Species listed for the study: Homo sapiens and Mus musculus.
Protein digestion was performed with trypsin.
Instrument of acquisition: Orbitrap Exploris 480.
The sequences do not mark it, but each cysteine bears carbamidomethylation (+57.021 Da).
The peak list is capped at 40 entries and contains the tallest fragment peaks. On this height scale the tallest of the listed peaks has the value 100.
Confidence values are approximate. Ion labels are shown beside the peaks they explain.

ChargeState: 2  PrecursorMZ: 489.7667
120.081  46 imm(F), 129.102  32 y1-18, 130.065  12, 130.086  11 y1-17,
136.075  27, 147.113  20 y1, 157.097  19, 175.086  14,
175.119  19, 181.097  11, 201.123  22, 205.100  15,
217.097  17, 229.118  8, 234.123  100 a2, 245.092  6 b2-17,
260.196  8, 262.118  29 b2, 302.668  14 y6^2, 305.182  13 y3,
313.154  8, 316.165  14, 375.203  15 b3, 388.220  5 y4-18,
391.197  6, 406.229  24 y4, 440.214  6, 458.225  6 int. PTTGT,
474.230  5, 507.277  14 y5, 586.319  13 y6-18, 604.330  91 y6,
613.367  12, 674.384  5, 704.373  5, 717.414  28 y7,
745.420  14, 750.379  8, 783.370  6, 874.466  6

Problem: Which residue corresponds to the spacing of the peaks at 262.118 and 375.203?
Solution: The difference is 113.085, which corresponds to leucine or isoleucine (L/I), residue mass 113.084.

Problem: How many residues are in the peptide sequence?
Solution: 9 amino acid residues.

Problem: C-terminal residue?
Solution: Lysine, symbol K.

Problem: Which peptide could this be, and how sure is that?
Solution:
#1 NFLPTTGTK [high, 99%]

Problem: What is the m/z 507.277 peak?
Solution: At m/z 507.277 the ion is y5, which denotes the last 5 residues (TTGTK), charge 1+.

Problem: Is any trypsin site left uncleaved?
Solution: Missed sites: 0.